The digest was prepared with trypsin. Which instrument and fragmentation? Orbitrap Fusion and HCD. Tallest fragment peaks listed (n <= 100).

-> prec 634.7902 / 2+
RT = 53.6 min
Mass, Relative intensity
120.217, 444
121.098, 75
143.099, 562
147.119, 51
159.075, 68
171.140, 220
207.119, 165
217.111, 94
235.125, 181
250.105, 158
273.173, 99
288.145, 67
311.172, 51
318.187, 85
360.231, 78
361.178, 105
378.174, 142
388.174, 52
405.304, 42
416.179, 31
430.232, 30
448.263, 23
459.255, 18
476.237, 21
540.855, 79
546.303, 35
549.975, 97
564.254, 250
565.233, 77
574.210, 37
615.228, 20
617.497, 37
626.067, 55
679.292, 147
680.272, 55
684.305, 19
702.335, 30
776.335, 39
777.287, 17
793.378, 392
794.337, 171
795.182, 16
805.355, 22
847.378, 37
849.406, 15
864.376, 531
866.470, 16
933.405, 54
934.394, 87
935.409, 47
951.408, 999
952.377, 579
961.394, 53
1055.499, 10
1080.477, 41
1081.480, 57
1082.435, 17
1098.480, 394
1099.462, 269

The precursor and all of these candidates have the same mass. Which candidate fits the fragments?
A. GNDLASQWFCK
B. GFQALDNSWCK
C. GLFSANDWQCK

C; GLFSANDWQCK. Looking at matched b and y ions, we get 0 for A, 0 for B and 8 for C.

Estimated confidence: 99%
What each peak is:
mz,ion
147.119,y1+
318.187,b3+
378.174,y3+
388.174,y6-H2O++
448.263,a5+
476.237,b5+
564.254,y4+
679.292,y5+
776.335,y6-NH3+
847.378,y7-NH3+
864.376,y7+
933.405,y8-H2O+
934.394,y8-NH3+
935.409,y8-NH3+ M+1
951.408,y8+
1080.477,y9-H2O+
1081.480,y9-NH3+
1098.480,y9+